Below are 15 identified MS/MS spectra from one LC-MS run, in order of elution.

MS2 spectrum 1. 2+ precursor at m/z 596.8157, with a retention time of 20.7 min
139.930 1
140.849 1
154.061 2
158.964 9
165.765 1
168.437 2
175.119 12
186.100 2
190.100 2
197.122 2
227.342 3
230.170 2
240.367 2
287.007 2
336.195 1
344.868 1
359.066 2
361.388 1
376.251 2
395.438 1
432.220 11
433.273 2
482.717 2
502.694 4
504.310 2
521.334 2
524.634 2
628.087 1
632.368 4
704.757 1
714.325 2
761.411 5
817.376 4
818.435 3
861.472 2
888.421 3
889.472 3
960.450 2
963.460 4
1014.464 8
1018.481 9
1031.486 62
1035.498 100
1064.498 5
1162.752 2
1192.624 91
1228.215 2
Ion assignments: 175.119 -> y1 +R | 432.220 -> y4 +GAE | 817.376 -> y8 | 376.251 -> b1 +[TMTpro]-A | 433.273 -> b2 +G | 504.310 -> b3 +A | 632.368 -> b4 +Q | 761.411 -> b5 +E | 818.435 -> b6 +G | 889.472 -> b7 +A | 861.472 -> a7 | 1192.624 -> precursor
Proposed sequence: [TMTpro]-AGAQEGAER - good
Calculated mass: 1191.6169 Da
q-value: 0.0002
Order not fixed by the main ion series: none

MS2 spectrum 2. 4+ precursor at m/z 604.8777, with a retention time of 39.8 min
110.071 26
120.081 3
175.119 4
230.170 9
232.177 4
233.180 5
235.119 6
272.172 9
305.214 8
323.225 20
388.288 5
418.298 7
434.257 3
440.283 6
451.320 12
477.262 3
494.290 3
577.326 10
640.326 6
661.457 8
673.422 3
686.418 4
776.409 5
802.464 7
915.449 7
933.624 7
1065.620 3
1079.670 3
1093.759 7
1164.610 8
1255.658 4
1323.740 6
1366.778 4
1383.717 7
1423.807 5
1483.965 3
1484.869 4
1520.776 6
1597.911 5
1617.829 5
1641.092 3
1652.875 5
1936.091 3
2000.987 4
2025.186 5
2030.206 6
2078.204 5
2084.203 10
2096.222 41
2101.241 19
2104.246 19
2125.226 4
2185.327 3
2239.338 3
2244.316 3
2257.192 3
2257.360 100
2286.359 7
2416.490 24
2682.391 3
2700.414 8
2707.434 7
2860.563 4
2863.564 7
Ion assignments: 451.320 -> y1 +K[TMTpro] | 661.457 -> y3 +PL | 1093.759 -> y4 +K[TMTpro] | 1641.092 -> y6 +K[TMTpro]D | 434.257 -> b1 +[TMTpro]-E | 776.409 -> b4 +VQD | 1323.740 -> b6 +K[TMTpro]D | 2416.490 -> precursor | 305.214 -> cleaved tag
Proposed sequence: [TMTpro]-EVQDK[TMTpro]DK[TMTpro]PLK[TMTpro] - good
Calculated mass: 2415.4843 Da
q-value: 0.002
From protein: Nipped-B protein (Nipbl, A0A0G2K0J4)
Position in protein: 494-503
Order not fixed by the main ion series: V2-D4, K5-D6, P8-L9

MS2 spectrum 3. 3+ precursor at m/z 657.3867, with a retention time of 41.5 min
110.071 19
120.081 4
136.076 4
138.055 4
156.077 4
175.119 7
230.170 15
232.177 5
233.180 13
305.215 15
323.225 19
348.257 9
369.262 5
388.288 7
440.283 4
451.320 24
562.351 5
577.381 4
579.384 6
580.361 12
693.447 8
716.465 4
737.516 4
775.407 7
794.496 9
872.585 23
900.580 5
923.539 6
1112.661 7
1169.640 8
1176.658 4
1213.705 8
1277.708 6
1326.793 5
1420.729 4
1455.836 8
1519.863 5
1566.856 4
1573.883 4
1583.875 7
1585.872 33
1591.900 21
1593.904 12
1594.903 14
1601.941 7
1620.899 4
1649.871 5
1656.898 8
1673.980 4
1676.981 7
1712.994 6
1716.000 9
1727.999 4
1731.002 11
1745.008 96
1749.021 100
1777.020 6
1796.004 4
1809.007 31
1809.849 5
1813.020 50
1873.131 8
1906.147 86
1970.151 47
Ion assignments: 451.320 -> y1 +K[TMTpro] | 580.361 -> y2 +E | 693.447 -> y3 +I | 794.496 -> y4 +T | 923.539 -> y5 +E | 737.516 -> b1 +[TMTpro]-K[TMTpro] | 369.262 -> b1++ | 900.580 -> b2 +Y | 1176.658 -> b4 +M[Oxidation]E | 1277.708 -> b5 +T | 562.351 -> y2-H2O | 1169.640 -> y7-CH4SO | 1112.661 -> b4-CH4SO | 1213.705 -> b5-CH4SO | 1326.793 -> b6-CH4SO | 1455.836 -> b7-CH4SO | 872.585 -> a2 | 1970.151 -> precursor | 136.076 -> Imm-Y | 305.215 -> cleaved tag
Proposed sequence: [TMTpro]-K[TMTpro]YM[Oxidation]ETIEK[TMTpro] - good
Calculated mass: 1969.1376 Da
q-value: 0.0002
From protein: Protein phosphatase 1 regulatory subunit 21 (Ppp1r21, F1LYZ8)
Position in protein: 164-171
Order not fixed by the main ion series: none

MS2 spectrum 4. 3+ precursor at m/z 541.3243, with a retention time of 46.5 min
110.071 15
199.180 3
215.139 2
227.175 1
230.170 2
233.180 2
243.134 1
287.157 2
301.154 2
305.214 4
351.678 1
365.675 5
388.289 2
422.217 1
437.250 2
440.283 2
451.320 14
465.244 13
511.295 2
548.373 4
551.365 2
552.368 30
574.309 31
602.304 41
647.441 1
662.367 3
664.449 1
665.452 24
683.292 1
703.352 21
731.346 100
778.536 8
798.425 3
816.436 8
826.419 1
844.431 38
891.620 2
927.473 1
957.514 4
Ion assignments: 451.320 -> y1 +K[TMTpro] | 552.368 -> y2 +T | 665.452 -> y3 +I | 778.536 -> y4 +I | 891.620 -> y5 +L | 465.244 -> b1 +[TMTpro]-C[Carbamidomethyl] | 602.304 -> b2 +H | 731.346 -> b3 +E | 844.431 -> b4 +L | 957.514 -> b5 +I | 647.441 -> y3-H2O | 826.419 -> b4-H2O | 437.250 -> a1 | 574.309 -> a2 | 703.352 -> a3 | 816.436 -> a4 | 199.180 -> internal LI-CO | 215.139 -> internal IT | 227.175 -> internal LI | 243.134 -> internal EL | 110.071 -> Imm-H | 305.214 -> cleaved tag
Proposed sequence: [TMTpro]-C[Carbamidomethyl]HELIITK[TMTpro] - firm
Calculated mass: 1620.9518 Da
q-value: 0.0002
From protein: Protein kinase C epsilon type (Prkce, P09216)
Position in protein: 212-219
Order not fixed by the main ion series: none

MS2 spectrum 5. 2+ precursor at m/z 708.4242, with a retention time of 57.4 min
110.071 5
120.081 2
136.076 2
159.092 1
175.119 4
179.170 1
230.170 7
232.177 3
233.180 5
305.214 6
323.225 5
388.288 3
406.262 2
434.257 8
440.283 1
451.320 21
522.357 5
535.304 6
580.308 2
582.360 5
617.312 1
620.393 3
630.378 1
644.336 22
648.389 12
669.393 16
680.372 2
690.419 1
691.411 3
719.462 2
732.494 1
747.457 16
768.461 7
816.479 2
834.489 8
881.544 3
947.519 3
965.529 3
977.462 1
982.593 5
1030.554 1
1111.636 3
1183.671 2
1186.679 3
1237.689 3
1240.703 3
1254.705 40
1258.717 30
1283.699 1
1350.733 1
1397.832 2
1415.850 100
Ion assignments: 451.320 -> y1 +K[TMTpro] | 582.360 -> y2 +M | 669.393 -> y3 +S | 768.461 -> y4 +V | 881.544 -> y5 +L | 982.593 -> y6 +T | 434.257 -> b1 +[TMTpro]-E | 535.304 -> b2 +T | 648.389 -> b3 +L | 747.457 -> b4 +V | 834.489 -> b5 +S | 965.529 -> b6 +M | 630.378 -> b3-H2O | 816.479 -> b5-H2O | 947.519 -> b6-H2O | 406.262 -> a1 | 620.393 -> a3 | 719.462 -> a4 | 1415.850 -> precursor | 305.214 -> cleaved tag
Proposed sequence: [TMTpro]-ETLVSMK[TMTpro] - firm
Calculated mass: 1414.8351 Da
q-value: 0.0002
From protein: HECT and RLD domain containing E3 ubiquitin protein ligase family member 1 (Herc1, A0A0G2JTT6)
Position in protein: 3635-3641
Order not fixed by the main ion series: none

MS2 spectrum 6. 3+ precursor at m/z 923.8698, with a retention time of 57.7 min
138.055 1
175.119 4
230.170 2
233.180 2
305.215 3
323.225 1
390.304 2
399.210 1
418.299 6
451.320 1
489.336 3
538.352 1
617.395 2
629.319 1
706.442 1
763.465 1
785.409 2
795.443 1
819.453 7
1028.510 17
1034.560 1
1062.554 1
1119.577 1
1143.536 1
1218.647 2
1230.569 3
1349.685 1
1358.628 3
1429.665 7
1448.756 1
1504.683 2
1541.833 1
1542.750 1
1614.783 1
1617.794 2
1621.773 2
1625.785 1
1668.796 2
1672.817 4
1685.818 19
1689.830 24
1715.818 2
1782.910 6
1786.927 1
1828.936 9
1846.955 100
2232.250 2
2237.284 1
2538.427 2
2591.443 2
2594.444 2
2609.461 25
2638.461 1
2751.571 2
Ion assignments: 451.320 -> y1 +K[TMTpro] | 538.352 -> y2 +S | 2237.284 -> y14 | 418.299 -> b1 +[TMTpro]-I | 2232.250 -> b14 | 390.304 -> a1 | 305.215 -> cleaved tag
Proposed sequence: [TMTpro]-IDK[TMTpro]VNEIVETNRPDSK[TMTpro] - good
Calculated mass: 2768.5854 Da
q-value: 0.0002
From protein: 26S proteasome non-ATPase regulatory subunit 6 (Psmd6, Q6PCT9)
Position in protein: 347-362
Order not fixed by the main ion series: K3-D14

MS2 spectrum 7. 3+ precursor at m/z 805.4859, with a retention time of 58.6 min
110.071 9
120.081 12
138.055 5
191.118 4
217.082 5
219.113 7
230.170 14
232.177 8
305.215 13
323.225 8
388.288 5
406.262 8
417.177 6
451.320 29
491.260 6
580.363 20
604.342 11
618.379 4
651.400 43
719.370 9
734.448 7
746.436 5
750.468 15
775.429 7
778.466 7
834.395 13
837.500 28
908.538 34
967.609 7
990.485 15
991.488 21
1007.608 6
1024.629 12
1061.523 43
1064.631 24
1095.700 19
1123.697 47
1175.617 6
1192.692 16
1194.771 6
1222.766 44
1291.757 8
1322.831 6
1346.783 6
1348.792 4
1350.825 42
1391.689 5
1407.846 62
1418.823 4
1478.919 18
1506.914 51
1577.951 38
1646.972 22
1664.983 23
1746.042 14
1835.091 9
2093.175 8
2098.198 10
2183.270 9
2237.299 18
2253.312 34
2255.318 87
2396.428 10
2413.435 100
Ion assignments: 451.320 -> y1 +K[TMTpro] | 580.363 -> y2 +E | 651.400 -> y3 +A | 750.468 -> y4 +V | 837.500 -> y5 +S | 908.538 -> y6 +A | 1007.608 -> y7 +V | 1064.631 -> y8 +G | 1192.692 -> y9 +Q | 1291.757 -> y10 +V | 406.262 -> b1 +[TMTpro]-T | 967.609 -> b3 +K[TMTpro]E | 1024.629 -> b4 +G | 1123.697 -> b5 +V | 1222.766 -> b6 +V | 1350.825 -> b7 +Q | 1407.846 -> b8 +G | 1506.914 -> b9 +V | 1577.951 -> b10 +A | 1664.983 -> b11 +S | 1835.091 -> b13 +VA | 1646.972 -> b11-H2O | 1746.042 -> b12-H2O | 1095.700 -> a5 | 1194.771 -> a6 | 1322.831 -> a7 | 1478.919 -> a9 | 305.215 -> cleaved tag
Proposed sequence: [TMTpro]-TK[TMTpro]EGVVQGVASVAEK[TMTpro] - firm
Calculated mass: 2413.4362 Da
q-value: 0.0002
From protein: Beta-synuclein (Sncb, Q63754)
Position in protein: 44-58
Order not fixed by the main ion series: K2-E3

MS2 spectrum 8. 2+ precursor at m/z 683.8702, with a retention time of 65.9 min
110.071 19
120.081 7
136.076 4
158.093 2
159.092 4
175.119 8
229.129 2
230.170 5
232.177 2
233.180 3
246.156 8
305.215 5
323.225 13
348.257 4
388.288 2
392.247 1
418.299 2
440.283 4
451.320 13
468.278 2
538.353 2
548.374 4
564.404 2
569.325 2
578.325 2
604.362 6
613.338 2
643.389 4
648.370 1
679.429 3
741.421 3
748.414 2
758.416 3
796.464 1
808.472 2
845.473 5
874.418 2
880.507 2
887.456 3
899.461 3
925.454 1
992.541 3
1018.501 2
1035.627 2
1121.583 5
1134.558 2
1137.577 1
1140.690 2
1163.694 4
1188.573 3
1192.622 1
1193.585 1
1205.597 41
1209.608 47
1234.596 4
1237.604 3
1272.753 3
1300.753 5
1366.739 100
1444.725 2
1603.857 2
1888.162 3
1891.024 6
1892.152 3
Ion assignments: 175.119 -> y1 +R | 246.156 -> y2 +A | 899.461 -> y7 | 468.278 -> b1 +[TMTpro]-Y | 569.325 -> b2 +T | 845.473 -> b4 +IY | 992.541 -> b5 +F | 1121.583 -> b6 +E | 1192.622 -> b7 +A | 158.093 -> y1-NH3 | 229.129 -> y2-NH3 | 440.283 -> a1 | 1366.739 -> precursor | 120.081 -> Imm-F | 136.076 -> Imm-Y | 305.215 -> cleaved tag
Proposed sequence: [TMTpro]-YTIYFEAR - good
Calculated mass: 1365.7253 Da
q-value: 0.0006
Order not fixed by the main ion series: I3-Y4

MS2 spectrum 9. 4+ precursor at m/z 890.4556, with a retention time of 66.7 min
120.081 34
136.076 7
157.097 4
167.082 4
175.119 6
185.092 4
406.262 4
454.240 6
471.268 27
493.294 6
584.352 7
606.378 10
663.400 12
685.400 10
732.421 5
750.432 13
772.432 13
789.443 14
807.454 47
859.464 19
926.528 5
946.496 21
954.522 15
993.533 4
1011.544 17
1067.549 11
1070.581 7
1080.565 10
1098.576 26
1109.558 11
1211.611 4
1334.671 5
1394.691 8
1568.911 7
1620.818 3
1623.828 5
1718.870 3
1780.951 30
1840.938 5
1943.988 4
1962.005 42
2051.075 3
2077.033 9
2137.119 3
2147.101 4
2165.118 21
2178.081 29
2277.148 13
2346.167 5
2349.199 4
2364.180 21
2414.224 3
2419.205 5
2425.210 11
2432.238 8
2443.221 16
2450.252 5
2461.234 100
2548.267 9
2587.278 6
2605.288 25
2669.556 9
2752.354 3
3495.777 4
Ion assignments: 175.119 -> y1 +R | 471.268 -> y4 +PAQ | 584.352 -> y5 +L | 685.400 -> y6 +T | 772.432 -> y7 +S | 859.464 -> y8 +S | 946.496 -> y9 +S | 1109.558 -> y10 +Y | 1394.691 -> y13 +PST | 1718.870 -> y16 +PLN | 1962.005 -> y18 +SR | 2077.033 -> y19 +D | 2178.081 -> y20 +T | 2277.148 -> y21 +V | 2364.180 -> y22 +S | 2461.234 -> y23 +P | 2548.267 -> y24 +S | 2605.288 -> y25 +G | 2752.354 -> y26 +F | 406.262 -> b1 +[TMTpro]-T | 493.294 -> b2 +S | 606.378 -> b3 +L | 663.400 -> b4 +G | 750.432 -> b5 +S | 807.454 -> b6 +G | 954.522 -> b7 +F | 1011.544 -> b8 +G | 1098.576 -> b9 +S | 1840.938 -> b16 | 2051.075 -> b18 +PL | 2165.118 -> b19 +N | 2349.199 -> b21 +PS | 2450.252 -> b22 +T | 454.240 -> y4-NH3 | 1943.988 -> y18-H2O | 2346.167 -> y22-H2O | 2443.221 -> y23-H2O | 2587.278 -> y25-H2O | 732.421 -> b5-H2O | 789.443 -> b6-H2O | 993.533 -> b8-H2O | 1080.565 -> b9-H2O | 2147.101 -> b19-H2O | 2432.238 -> b22-H2O | 926.528 -> a7 | 1070.581 -> a9 | 2137.119 -> a19 | 157.097 -> internal SP-CO | 167.082 -> internal SP-H2O | 185.092 -> internal SP | 120.081 -> Imm-F | 136.076 -> Imm-Y
Proposed sequence: [TMTpro]-TSLGSGFGSPSVTDSRPLNPSTYSSSTLPAQR - firm
Calculated mass: 3557.7923 Da
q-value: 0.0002
From protein: Plakophilin 4 (Pkp4, F1M2K6)
Position in protein: 194-225
Order not fixed by the main ion series: S15-R16, P17-L18, P20-S21, P29-Q31

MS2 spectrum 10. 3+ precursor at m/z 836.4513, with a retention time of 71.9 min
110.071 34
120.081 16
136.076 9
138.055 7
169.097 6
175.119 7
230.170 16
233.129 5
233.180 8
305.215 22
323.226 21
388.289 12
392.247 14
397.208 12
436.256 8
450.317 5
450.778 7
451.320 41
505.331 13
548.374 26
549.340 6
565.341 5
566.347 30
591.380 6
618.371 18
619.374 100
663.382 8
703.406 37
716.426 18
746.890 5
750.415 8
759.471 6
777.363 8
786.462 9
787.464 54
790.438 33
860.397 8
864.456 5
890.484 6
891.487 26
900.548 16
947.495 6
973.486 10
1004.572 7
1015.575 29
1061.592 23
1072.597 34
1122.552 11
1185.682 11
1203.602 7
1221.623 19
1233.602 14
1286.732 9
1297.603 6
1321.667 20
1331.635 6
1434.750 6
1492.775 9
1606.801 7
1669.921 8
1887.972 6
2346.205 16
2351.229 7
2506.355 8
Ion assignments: 451.320 -> y1 +K[TMTpro] | 566.347 -> y2 +D | 703.406 -> y3 +H | 790.438 -> y4 +S | 891.487 -> y5 +T | 1004.572 -> y6 +L | 1061.592 -> y7 +G | 1221.623 -> y8 +C[Carbamidomethyl] | 1492.775 -> y11 +GLT | 746.890 -> y11++ | 392.247 -> b1 +[TMTpro]-S | 505.331 -> b2 +L | 619.374 -> b3 +N | 716.426 -> b4 +P | 787.464 -> b5 +A | 900.548 -> b6 +L | 1015.575 -> b7 +D | 1072.597 -> b8 +G | 1185.682 -> b9 +L | 1286.732 -> b10 +T | 1203.602 -> y8-H2O | 591.380 -> a3 | 759.471 -> a5 | 169.097 -> internal PA | 397.208 -> internal PALD | 110.071 -> Imm-H | 305.215 -> cleaved tag
Proposed sequence: [TMTpro]-SLNPALDGLTC[Carbamidomethyl]GLTSHDK[TMTpro] - firm
Calculated mass: 2506.3347 Da
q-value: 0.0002
From protein: WD repeat domain 47 (Wdr47, G3V9M3)
Position in protein: 319-336
Order not fixed by the main ion series: none

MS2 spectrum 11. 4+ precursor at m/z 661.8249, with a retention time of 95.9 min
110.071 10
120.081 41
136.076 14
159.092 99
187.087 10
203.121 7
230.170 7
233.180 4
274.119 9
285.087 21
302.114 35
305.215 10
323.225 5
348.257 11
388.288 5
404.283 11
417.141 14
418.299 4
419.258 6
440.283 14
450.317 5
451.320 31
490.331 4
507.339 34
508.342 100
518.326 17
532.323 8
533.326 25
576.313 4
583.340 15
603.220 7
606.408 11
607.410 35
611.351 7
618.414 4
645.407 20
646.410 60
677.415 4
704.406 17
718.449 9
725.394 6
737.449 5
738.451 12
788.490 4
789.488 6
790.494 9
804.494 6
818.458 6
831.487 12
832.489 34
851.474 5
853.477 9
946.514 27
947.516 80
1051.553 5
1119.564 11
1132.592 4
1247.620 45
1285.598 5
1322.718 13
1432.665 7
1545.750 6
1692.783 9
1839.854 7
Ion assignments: 451.320 -> y1 +K[TMTpro] | 611.351 -> y2 +C[Carbamidomethyl] | 725.394 -> y3 +N | 419.258 -> b1 +[TMTpro]-N | 518.326 -> b2 +V | 704.406 -> b3 +W | 851.474 -> b4 +F | 1051.553 -> b6 +AE | 490.331 -> a2 | 120.081 -> Imm-F | 136.076 -> Imm-Y | 159.092 -> Imm-W | 305.215 -> cleaved tag
Proposed sequence: [TMTpro]-NVWFAEYWEENFNC[Carbamidomethyl]K[TMTpro] - firm
Calculated mass: 2643.2713 Da
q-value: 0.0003
Order not fixed by the main ion series: A5-E6, Y7-F12

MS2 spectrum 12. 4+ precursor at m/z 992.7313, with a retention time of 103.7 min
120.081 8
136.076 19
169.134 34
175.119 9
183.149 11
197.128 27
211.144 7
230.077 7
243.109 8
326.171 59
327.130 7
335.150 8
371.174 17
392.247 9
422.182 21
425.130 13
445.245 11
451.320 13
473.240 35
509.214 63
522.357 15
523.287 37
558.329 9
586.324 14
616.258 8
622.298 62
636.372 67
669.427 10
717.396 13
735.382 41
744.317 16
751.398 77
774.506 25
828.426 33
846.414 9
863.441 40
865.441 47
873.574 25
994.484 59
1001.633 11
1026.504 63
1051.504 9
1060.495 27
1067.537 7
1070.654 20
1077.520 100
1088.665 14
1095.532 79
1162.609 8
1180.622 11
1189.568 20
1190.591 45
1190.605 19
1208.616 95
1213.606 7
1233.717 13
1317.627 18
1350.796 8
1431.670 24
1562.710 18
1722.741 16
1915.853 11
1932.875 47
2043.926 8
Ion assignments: 175.119 -> y1 +R | 335.150 -> y2 +C[Carbamidomethyl] | 422.182 -> y3 +S | 509.214 -> y4 +S | 622.298 -> y5 +L | 735.382 -> y6 +I | 863.441 -> y7 +Q | 1026.504 -> y8 +Y | 1189.568 -> y9 +Y | 1317.627 -> y10 +Q | 1431.670 -> y11 +N | 1562.710 -> y12 +M | 1722.741 -> y13 +C[Carbamidomethyl] | 1932.875 -> y15 +PL | 392.247 -> b1 +[TMTpro]-S | 523.287 -> b2 +M | 636.372 -> b3 +I | 751.398 -> b4 +D | 865.441 -> b5 +N | 994.484 -> b6 +E | 1095.532 -> b7 +T | 1208.616 -> b8 +L | 846.414 -> y7-NH3 | 1915.853 -> y15-NH3 | 2043.926 -> y16-NH3 | 1077.520 -> b7-H2O | 1190.605 -> b8-H2O | 1067.537 -> a7 | 1180.622 -> a8 | 169.134 -> internal PV-CO | 183.149 -> internal LP-CO | 197.128 -> internal PV | 211.144 -> internal LP | 230.077 -> internal DN | 243.109 -> internal NQ | 326.171 -> internal PVE | 371.174 -> internal PLC[Carbamidomethyl] | 473.240 -> internal PVEF | 586.324 -> internal PVEFL | 616.258 -> internal PLC[Carbamidomethyl]MN | 744.317 -> internal PLC[Carbamidomethyl]MNQ | 120.081 -> Imm-F | 136.076 -> Imm-Y
Proposed sequence: [TMTpro]-SMIDNETLPVEFLGGQPLC[Carbamidomethyl]MNQYYQILSSC[Carbamidomethyl]R - firm
Calculated mass: 3966.8949 Da
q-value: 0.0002
From protein: Carnitine O-acetyltransferase (Crat, Q704S8)
Position in protein: 151-181
Order not fixed by the main ion series: P9-Q16, P17-L18

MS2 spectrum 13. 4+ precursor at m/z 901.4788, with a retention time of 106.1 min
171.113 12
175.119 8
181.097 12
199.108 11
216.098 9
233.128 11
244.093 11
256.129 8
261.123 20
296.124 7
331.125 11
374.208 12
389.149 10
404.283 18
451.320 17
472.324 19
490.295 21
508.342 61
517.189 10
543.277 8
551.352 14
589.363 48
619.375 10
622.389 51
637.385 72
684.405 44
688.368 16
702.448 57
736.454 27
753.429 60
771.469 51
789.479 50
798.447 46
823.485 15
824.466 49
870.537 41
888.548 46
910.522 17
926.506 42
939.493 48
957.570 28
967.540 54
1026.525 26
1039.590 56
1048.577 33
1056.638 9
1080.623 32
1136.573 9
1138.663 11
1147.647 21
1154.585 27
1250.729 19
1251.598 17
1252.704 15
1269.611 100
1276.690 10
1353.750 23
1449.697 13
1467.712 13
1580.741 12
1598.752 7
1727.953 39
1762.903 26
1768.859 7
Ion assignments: 451.320 -> y1 +K[TMTpro] | 508.342 -> y2 +G | 637.385 -> y3 +E | 736.454 -> y4 +V | 823.485 -> y5 +S | 910.522 -> y6 +S | 967.540 -> y7 +G | 1080.623 -> y8 +L | 1250.729 -> y10 +GI | 404.283 -> b1 +[TMTpro]-V | 551.352 -> b2 +F | 622.389 -> b3 +A | 753.429 -> b4 +M | 824.466 -> b5 +A | 939.493 -> b6 +D | 1026.525 -> b7 +S | 1154.585 -> b8 +Q | 1269.611 -> b9 +D | 1467.712 -> b11 +PT | 1598.752 -> b12 +M | 1768.859 -> b14 +IG | 619.375 -> y3-H2O | 1136.573 -> b8-H2O | 1251.598 -> b9-H2O | 1449.697 -> b11-H2O | 1580.741 -> b12-H2O | 171.113 -> internal IG | 181.097 -> internal PT-H2O | 199.108 -> internal PT | 216.098 -> internal SQ | 244.093 -> internal QD | 331.125 -> internal DSQ | 389.149 -> internal AMAD
Proposed sequence: [TMTpro]-VFAMADSQDPTMIGVAVDTVGILGSSVEGK[TMTpro] - firm
Calculated mass: 3601.8869 Da
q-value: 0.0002
From protein: 26S proteasome non-ATPase regulatory subunit 5 (Psmd5, G3V8G2)
Position in protein: 300-329
Order not fixed by the main ion series: P10-T11, I13-G14, V15-V20, G21-I22

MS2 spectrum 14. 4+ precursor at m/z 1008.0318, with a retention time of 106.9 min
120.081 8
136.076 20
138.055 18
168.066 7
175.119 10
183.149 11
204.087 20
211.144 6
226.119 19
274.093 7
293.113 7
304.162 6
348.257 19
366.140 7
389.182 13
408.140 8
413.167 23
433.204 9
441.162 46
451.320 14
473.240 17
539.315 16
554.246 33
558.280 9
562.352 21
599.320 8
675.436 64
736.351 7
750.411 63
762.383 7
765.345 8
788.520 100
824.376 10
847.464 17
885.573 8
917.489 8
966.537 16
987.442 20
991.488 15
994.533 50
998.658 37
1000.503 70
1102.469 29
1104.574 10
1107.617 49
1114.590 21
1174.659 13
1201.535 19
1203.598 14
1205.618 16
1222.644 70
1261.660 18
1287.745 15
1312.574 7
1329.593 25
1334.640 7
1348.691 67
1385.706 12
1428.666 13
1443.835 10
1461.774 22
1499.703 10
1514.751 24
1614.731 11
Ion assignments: 175.119 -> y1 +R | 304.162 -> y2 +E | 433.204 -> y3 +E | 824.376 -> y6 +YLD | 987.442 -> y7 +Y | 1102.469 -> y8 +D | 1201.535 -> y9 +V | 1329.593 -> y10 +Q | 1428.666 -> y11 +V | 1499.703 -> y12 +A | 1614.731 -> y13 +D | 562.352 -> b3 +[TMTpro]-TGV | 675.436 -> b4 +L | 788.520 -> b5 +I | 885.573 -> b6 +P | 998.658 -> b7 +I | 1312.574 -> y10-NH3 | 389.182 -> internal PQY | 599.320 -> internal PIPQY | 762.383 -> internal PQYPLY | 136.076 -> Imm-Y
Proposed sequence: [TMTpro]-TGVLIPIPQYPLYSAALAELDAVQVDYYLDEER - firm
Calculated mass: 4028.0995 Da
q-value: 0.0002
From protein: Alanine aminotransferase 1 (Gpt, P25409)
Position in protein: 180-212
Order not fixed by the main ion series: T1-V3, P8-L20, Y28-D30

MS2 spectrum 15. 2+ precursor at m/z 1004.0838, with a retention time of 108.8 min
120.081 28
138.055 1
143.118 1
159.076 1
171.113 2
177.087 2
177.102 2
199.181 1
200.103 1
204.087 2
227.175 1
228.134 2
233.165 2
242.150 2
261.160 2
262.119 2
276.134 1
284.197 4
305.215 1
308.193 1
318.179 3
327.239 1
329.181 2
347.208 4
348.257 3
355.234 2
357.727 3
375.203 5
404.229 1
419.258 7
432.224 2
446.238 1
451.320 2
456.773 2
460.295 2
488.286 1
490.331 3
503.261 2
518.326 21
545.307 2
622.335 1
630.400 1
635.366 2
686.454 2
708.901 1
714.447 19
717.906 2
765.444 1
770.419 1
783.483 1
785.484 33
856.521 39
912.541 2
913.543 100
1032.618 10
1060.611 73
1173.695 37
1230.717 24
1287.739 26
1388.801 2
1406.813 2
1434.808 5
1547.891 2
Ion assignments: 177.087 -> y2 +AS | 419.258 -> b1 +[TMTpro]-N | 518.326 -> b2 +V | 714.447 -> b4 +PV | 785.484 -> b5 +A | 856.521 -> b6 +A | 913.543 -> b7 +G | 1060.611 -> b8 +F | 1173.695 -> b9 +L | 1230.717 -> b10 +G | 1287.739 -> b11 +G | 1434.808 -> b12 +F | 1547.891 -> b13 +L | 159.076 -> y2-H2O | 329.181 -> y4-H2O | 490.331 -> a2 | 686.454 -> a4 | 1032.618 -> a8 | 1406.813 -> a12 | 143.118 -> internal VA-CO | 171.113 -> internal VA | 199.181 -> internal LL-CO | 200.103 -> internal AAG | 227.175 -> internal LL | 228.134 -> internal LGG | 233.165 -> internal FL-CO | 242.150 -> internal VAA | 261.160 -> internal FL | 262.119 -> internal GGF | 276.134 -> internal AGF | 284.197 -> internal LLG | 318.179 -> internal GFL | 355.234 -> internal LGLA | 375.203 -> internal GFLG | 120.081 -> Imm-F | 305.215 -> cleaved tag
Proposed sequence: [TMTpro]-NVPVAAGFLGGFLLGLAS - firm
Calculated mass: 2006.1525 Da
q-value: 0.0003
From protein: FUN14 domain-containing protein 2 (Fundc2, D3ZAQ0)
Position in protein: 229-246
Order not fixed by the main ion series: P3-V4, L14-L16, A17-S18

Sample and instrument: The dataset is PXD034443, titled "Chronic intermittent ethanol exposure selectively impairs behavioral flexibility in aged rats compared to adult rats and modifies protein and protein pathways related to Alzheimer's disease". The sample under study is from Rattus norvegicus. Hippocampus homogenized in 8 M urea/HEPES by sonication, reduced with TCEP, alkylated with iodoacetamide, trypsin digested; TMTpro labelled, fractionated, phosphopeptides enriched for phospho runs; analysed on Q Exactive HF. Sample details: material: hippocampus; time: aged (70 weeks old at start); tmt mix: ethanol gavage and water gavage rats; fraction: 7. The digestion used trypsin. What were the spectra measured on? Q Exactive HF.